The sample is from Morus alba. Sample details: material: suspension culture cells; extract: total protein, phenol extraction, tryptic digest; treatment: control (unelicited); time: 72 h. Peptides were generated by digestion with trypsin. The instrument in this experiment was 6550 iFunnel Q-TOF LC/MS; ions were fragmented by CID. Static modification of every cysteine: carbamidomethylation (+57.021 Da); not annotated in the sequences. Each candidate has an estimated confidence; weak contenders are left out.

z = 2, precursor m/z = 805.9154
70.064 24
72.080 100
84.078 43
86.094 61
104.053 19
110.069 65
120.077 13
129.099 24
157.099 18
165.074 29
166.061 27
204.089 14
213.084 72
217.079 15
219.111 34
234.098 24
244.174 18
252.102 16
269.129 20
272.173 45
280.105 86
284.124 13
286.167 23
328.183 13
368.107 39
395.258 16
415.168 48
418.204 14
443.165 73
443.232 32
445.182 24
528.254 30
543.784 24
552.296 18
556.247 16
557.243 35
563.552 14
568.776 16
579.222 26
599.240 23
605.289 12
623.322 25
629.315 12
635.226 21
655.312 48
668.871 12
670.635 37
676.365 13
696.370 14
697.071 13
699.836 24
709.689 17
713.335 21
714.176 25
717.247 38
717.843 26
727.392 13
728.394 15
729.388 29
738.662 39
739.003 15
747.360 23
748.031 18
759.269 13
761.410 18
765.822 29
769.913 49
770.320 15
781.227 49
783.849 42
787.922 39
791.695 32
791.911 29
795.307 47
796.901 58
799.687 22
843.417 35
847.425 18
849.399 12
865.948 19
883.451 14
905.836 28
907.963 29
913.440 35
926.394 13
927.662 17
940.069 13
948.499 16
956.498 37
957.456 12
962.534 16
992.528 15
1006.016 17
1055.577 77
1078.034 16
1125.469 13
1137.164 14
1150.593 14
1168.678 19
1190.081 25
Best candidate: (+27.99)-HNYLVLDVEDIPR - fairly high, 85%
Modified residues: formylation on the N-terminus
Formula: C72H111N19O23
Calculated monoisotopic mass: 1609.8100 Da
Precursor mass error: +3.9 ppm
Source protein: Acetolactate synthase (L484_001099, W9R5V6)
Location: 216-228
Measured neutral mass: 1609.816 Da
Residues the ladder does not order: E9-I11, P12-R13
Labelled peaks: 272.17: y2, 629.32: y5, 728.39: y6, 843.42: y7, 956.50: y8, 1055.58: y9, 1168.68: y10, 166.06: b1, 280.11: b2, 443.17: b3, 556.25: b4, 655.31: b5, 415.17: a3, 528.25: a4, 796.90: p-18^2, 328.18: int(VLD), 70.06: immonium P, 72.08: immonium V, 86.09: immonium L/I, 110.07: immonium H